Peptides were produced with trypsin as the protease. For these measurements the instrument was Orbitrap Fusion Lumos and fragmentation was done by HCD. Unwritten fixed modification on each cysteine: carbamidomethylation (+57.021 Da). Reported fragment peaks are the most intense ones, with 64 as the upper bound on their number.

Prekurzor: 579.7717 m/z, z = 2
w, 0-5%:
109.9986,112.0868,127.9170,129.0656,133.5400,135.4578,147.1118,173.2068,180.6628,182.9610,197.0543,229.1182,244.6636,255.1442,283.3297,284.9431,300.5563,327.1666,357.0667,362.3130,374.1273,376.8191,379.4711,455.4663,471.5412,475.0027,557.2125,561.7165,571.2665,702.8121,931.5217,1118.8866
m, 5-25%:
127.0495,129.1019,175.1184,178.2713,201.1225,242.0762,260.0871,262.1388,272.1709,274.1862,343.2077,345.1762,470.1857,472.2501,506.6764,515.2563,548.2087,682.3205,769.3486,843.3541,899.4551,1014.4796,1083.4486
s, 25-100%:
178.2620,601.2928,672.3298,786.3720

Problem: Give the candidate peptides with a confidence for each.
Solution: GSDINAEEAPR (confidence 0.99)

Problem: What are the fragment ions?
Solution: y1 (175.1184) | y2 (272.1709) | y3 (343.2077) | y4 (472.2501) | y5 (601.2928) | y6 (672.3298) | y7 (786.3720) | y8 (899.4551) | y9 (1014.4796) | b3 (260.0871) | y2-NH3 (255.1442) | y7-NH3 (769.3486) | b2-H2O (127.0495) | b3-H2O (242.0762) | b5-NH3 (470.1857) | internal-DI-CO (201.1225) | internal-DI (229.1182) | imm R-NH3 (112.0868)

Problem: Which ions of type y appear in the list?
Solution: y1, y2, y3, y4, y5, y6, y7, y8 and y9.

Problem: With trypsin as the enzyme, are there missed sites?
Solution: Missed cleavages: none.